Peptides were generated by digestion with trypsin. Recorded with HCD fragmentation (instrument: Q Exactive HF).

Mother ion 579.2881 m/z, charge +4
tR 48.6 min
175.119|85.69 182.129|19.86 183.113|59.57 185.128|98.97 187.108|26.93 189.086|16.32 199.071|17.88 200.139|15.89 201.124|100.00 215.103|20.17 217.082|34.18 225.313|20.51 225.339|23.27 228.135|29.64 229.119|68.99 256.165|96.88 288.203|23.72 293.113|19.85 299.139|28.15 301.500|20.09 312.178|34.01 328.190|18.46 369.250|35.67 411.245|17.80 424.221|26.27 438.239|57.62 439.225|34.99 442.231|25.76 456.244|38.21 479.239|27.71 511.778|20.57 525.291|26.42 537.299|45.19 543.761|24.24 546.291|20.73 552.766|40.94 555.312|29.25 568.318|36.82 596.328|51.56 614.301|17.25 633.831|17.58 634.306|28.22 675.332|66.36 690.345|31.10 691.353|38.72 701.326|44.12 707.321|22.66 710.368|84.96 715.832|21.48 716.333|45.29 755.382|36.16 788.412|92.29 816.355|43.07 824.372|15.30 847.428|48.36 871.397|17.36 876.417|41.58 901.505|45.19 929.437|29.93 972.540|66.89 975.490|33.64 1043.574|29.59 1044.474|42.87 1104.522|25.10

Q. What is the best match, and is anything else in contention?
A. QVIDVLSEYYEQHNANVHR
ID confidence: 0.99

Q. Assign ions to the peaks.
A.
175.119 → y1
200.139 → a2
228.135 → b2
312.178 → y2
411.245 → y3
424.221 → y7 2+
438.239 → b4-H2O
439.225 → b4-NH3
456.244 → b4
525.291 → y4
537.299 → b5-H2O
543.761 → y9-H2O 2+
552.766 → y9 2+
555.312 → b5
596.328 → y5
634.306 → y10 2+
707.321 → y11-NH3 2+
710.368 → y6
715.832 → y11 2+
847.428 → y7
871.397 → y14-H2O 2+
975.490 → y8
1104.522 → y9
Apparently also in the isolation window: IAALIEEELR (2+), giving b2 185.128, b3 256.165, y2 288.203, b4 369.250, y4 546.291, y5 675.332, y6 788.412, y7 901.505, y8 972.540, y9 1043.574